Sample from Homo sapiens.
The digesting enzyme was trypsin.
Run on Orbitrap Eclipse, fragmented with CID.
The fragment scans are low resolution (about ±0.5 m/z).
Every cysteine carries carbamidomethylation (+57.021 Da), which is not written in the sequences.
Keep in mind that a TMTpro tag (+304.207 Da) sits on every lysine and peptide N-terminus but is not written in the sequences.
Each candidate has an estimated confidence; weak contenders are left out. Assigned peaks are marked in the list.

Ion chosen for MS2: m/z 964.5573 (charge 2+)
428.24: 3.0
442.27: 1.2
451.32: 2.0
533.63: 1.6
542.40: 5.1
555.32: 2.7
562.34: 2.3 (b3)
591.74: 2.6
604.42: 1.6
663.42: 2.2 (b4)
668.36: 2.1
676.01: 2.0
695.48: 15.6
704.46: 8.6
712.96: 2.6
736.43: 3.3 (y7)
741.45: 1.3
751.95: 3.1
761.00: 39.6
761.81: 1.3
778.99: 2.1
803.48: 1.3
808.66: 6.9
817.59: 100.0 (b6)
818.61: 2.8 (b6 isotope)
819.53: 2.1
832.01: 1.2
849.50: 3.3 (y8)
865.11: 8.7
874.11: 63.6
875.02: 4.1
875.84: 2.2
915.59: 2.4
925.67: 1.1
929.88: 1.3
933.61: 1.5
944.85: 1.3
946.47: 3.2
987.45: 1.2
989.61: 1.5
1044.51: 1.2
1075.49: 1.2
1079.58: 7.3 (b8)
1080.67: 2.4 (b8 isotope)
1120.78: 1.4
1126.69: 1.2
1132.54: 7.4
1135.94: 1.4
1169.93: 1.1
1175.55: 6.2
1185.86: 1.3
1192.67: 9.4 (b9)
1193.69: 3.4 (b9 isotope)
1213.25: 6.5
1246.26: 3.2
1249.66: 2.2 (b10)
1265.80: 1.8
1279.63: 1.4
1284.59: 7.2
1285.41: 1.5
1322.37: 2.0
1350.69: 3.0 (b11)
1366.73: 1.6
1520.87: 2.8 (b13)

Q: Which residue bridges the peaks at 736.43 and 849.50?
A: Observed 113.07, residue mass 113.08, matched to leucine or isoleucine (L/I).

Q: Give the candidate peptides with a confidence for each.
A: TGVTGPYVLGTGLILY
Confidence: near certain, 99%

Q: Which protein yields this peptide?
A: ATP synthase peripheral stalk subunit b, mitochondrial (ATP5PB, P24539), residues 71 to 86.

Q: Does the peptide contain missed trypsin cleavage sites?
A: The peptide contains none.

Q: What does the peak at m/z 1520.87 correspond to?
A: m/z 1520.87, ion b13, the first 13 residues (TGVTGPYVLGTGL), charge 1+.

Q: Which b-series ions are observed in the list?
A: b3, b4, b6, b8, b9, b10, b11 and b13.